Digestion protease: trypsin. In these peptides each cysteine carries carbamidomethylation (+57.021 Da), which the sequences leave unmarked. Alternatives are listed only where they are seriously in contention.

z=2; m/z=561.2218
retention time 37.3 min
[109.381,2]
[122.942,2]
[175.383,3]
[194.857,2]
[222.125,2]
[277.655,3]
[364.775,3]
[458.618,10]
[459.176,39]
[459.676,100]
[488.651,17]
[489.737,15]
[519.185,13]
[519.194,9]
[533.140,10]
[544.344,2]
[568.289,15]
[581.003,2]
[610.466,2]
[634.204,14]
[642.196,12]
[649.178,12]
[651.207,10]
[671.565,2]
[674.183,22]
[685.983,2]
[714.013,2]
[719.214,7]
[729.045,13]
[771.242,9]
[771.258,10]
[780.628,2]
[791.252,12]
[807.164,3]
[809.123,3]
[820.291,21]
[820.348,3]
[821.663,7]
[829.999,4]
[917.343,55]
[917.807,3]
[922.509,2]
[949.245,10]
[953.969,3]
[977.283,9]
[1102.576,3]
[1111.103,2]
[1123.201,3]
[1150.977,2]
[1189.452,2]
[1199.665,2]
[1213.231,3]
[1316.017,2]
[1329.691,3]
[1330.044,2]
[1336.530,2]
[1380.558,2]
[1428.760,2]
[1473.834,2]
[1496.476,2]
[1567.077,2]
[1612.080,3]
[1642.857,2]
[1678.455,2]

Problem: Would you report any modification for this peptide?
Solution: Modified: yes (phosphorylation on Y7).

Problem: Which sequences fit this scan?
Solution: GFPWDEY[+79.9663]K, probability 99%

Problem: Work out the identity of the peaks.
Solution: 459.176 = y6++, 519.185 = y3, 674.183 = internal-WDEY[+79.9663], 771.242 = internal-PWDEY[+79.9663], 820.291 = y5, 917.343 = y6